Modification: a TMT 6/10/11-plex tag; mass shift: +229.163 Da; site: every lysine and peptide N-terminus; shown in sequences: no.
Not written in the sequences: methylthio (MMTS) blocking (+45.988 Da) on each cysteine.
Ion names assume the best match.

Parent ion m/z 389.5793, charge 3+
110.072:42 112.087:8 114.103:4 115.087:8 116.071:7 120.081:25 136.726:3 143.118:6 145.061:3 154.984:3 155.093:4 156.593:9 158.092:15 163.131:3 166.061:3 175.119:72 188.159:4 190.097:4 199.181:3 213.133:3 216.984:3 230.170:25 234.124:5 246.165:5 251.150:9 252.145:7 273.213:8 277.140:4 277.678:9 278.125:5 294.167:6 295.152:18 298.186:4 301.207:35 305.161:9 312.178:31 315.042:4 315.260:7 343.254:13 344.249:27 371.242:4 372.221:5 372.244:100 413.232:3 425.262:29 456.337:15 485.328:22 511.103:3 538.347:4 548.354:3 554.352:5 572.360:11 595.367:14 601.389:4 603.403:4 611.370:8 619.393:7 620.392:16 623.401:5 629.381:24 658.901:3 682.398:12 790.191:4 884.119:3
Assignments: 110.072 (imm H), 112.087 (imm R-17), 145.061 (SG internal), 156.593 (y2(2+)), 158.092 (y1-17), 175.119 (y1), 213.133 (y3(2+)), 230.170 (whole tag), 251.150 (LH internal), 273.213 (a1), 294.167 (y2-18), 295.152 (y2-17), 298.186 (y5(2+)), 301.207 (b1), 312.178 (y2), 344.249 (a2), 372.244 (b2), 425.262 (y3), 485.328 (b3), 538.347 (y4), 554.352 (b4-18), 572.360 (b4), 595.367 (y5), 601.389 (a5), 611.370 (b5-18), 629.381 (b5), 682.398 (y6)
Peptide: AALSGLLHR
Posterior probability: 99%
Could also be: -
Mods: only the fixed ones; Chemical formula: C49[13C]4H92N15[15N]O13; Monoisotopic mass: 1165.7134 Da; Share of listed intensity explained: 71%; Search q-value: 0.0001; Neutral mass: 1165.716 Da; Residues the ladder does not order: none

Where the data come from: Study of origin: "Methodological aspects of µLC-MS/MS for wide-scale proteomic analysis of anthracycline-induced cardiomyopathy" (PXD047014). Sample organism: Oryctolagus cuniculus. Conditions of this sample: strain: New Zealand White; material: left ventricular myocardium; tmt channels: daunorubicin-treated and saline control, 3 animals each. Protease for the digest: trypsin. Instrument: Q Exactive; fragmentation: HCD.